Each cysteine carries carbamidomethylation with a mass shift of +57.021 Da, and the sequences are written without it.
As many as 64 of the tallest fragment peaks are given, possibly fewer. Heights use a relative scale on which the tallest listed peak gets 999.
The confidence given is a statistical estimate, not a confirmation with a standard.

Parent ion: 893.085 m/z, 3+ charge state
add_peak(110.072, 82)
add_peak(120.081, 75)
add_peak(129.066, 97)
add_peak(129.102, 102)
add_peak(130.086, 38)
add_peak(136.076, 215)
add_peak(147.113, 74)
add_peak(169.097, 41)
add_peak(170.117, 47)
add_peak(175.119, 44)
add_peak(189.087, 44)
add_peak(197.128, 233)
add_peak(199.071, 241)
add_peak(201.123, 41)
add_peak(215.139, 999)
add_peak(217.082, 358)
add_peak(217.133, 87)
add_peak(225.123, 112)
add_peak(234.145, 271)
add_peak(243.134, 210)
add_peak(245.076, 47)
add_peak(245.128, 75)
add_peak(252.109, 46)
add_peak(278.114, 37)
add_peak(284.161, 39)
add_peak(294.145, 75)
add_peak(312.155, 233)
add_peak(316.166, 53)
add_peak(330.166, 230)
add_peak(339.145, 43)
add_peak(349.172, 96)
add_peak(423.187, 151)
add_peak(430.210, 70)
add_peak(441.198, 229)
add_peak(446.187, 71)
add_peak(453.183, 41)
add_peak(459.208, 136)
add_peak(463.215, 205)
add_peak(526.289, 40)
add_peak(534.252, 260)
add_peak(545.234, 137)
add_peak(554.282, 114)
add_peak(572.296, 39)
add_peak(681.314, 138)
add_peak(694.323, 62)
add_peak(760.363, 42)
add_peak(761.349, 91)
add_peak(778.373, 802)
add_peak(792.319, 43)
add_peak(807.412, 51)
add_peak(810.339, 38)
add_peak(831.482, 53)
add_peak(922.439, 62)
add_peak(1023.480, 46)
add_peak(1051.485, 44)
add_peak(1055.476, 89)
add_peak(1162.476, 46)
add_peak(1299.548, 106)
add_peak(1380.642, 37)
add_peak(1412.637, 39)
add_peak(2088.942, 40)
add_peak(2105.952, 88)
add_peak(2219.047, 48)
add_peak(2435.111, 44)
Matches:
- ELSEILQSNHNIDEYNPFANDSK (99%)
Elemental formula: C115H173N31O43
Monoisotopic mass: 2676.2304 Da
Precursor neutral mass: 2676.233 Da
Matched peaks: 110.072 = Imm-H, 120.081 = Imm-F, 129.102 = y1-H2O+, 130.086 = y1-NH3+, 136.076 = Imm-Y, 147.113 = y1+, 189.087 = int(SE-CO), 199.071 = int(SE-H2O), 201.123 = int(LS), 215.139 = a2+, 217.082 = int(SE), 217.133 = int(PF-CO), 225.123 = b2-H2O+, 234.145 = y2+, 243.134 = b2+, 245.076 = int(DE), 245.128 = int(PF), 252.109 = int(NH), 278.114 = int(YN), 312.155 = b3-H2O+, 316.166 = int(PFA), 330.166 = b3+, 349.172 = y3+, 430.210 = int(NPFA), 441.198 = b4-H2O+, 446.187 = y4-NH3+, 453.183 = int(SNHN), 459.208 = b4+, 463.215 = y4+, 534.252 = y5+, 545.234 = int(PFAND), 554.282 = b5-H2O+, 572.296 = b5+, 681.314 = y6+, 760.363 = y7-H2O+, 761.349 = y7-NH3+, 778.373 = y7+, 1055.476 = y9+, 1299.548 = y11+, 1412.637 = y12+, 2088.942 = y18-NH3+, 2105.952 = y18+, 2219.047 = y19+, 2435.111 = y21+

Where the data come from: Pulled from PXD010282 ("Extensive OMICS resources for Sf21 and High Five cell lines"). Organisms in this study: Spodoptera frugiperda and Trichoplusia ni. Experimental condition: strain: Sf21; material: cells; extract: tryptic peptides, high pH reversed-phase prefractionated; method: MaxQuant Andromeda peak list, HCD FTMS. Digestion: trypsin. Peaks come from MaxQuant's processed lists, in which most multiply charged fragments are given as 1+.